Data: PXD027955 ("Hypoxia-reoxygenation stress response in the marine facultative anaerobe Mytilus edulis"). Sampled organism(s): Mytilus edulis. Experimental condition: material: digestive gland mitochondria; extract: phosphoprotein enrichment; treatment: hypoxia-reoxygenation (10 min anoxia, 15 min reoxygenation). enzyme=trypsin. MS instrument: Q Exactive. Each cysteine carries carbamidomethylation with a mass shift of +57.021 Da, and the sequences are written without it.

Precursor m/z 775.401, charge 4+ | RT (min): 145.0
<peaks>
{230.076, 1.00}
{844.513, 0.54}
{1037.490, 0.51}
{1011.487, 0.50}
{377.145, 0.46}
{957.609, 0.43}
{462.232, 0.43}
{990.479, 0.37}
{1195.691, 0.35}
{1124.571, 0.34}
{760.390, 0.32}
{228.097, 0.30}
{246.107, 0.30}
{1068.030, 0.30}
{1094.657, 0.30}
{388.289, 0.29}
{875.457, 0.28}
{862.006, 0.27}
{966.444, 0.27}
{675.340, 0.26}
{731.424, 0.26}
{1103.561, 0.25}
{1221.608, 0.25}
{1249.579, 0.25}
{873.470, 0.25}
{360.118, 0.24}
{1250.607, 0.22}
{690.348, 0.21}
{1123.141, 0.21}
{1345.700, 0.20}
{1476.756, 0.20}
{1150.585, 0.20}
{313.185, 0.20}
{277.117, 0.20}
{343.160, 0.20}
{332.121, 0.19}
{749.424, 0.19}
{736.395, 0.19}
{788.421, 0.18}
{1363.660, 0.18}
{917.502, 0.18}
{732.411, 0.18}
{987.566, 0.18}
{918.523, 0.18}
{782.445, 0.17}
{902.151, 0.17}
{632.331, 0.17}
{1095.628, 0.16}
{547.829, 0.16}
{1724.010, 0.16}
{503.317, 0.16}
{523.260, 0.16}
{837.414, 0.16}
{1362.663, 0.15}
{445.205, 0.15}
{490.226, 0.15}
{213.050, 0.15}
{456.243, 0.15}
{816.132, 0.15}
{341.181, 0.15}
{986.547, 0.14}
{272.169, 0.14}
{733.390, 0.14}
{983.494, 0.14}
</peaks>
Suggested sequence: DNFEM[+15.9949]TVGTNHLGPFLLTHLLLDDLKK isolated at M+1 (prob. 0.40) or DNFEM[+15.9949]TVGTN[+0.9840]HLGPFLLTHLLLDDLKK (prob. 0.30)
A deamidated peptide is hard to tell from a heavier isotope of the unmodified one.
Observed mass: 3097.575 Da (M+1 peak)
Explained peaks, taking the likeliest candidate: 213.050 [b2-NH3], 230.076 [b2], 360.118 [b3-NH3], 377.145 [b3], 388.289 [y3], 503.317 [y4], 547.829 [y9 2+], 731.424 [y6], 844.513 [y7], 862.006 [y15 2+], 957.609 [y8], 1094.657 [y9], 1123.141 [y20 2+], 1195.691 [y10]